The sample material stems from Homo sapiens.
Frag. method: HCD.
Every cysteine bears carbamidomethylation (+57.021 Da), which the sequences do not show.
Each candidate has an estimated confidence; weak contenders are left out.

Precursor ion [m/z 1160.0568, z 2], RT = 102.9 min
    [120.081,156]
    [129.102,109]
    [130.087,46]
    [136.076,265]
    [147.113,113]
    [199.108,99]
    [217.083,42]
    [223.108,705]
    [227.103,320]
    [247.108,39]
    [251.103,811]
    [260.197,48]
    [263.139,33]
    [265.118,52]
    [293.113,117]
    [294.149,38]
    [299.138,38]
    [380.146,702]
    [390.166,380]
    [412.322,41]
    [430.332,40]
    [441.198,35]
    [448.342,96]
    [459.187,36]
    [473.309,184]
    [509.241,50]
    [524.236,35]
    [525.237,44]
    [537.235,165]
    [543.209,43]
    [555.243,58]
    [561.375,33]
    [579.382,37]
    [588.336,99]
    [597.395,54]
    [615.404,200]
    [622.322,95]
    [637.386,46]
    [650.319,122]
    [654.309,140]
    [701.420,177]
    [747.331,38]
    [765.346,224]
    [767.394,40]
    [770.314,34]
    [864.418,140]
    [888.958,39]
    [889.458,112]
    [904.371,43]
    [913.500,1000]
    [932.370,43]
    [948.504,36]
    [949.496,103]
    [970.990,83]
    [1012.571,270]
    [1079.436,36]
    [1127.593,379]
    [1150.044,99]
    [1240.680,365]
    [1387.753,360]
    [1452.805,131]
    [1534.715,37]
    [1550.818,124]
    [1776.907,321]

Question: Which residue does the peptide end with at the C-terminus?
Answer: That is lysine (K).

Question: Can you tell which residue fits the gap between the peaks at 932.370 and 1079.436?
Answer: Here the gap is 147.066, a match for phenylalanine (F) with its residue mass of 147.068.

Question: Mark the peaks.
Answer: 120.081 is imm(F), 129.102 is y1-18, 130.087 is y1-17, 136.076 is imm(Y), 147.113 is y1, 199.108 is int PE-28, 223.108 is a2, 227.103 is int PE, 251.103 is b2, 260.197 is y2, 265.118 is int YE-28, 293.113 is int YE, 380.146 is b3, 390.166 is int EYP, 441.198 is int PDLD, 473.309 is y4, 537.235 is int PEYF, 543.209 is b4, 555.243 is int PDLDN, 588.336 is y5, 650.319 is int PEYFL, 654.309 is int PDLDNV, 701.420 is y6, 765.346 is int PEYFLD, 767.394 is y13-17^2+, 888.958 is y15^2+, 904.371 is a7, 913.500 is y8, 932.370 is b7, 1012.571 is y9, 1079.436 is b8, 1127.593 is y10, 1240.680 is y11, 1387.753 is y12, 1550.818 is y13, 1776.907 is y15

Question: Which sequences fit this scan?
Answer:
1. SYEYPEYFLDVPDLDNVIK: very high

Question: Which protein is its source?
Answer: Very-long-chain 3-oxoacyl-CoA reductase (HSD17B12, Q53GQ0), residues 137 to 155.

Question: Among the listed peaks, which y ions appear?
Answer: y1, y2, y4, y5, y6, y8, y9, y10, y11, y12, y13 and y15.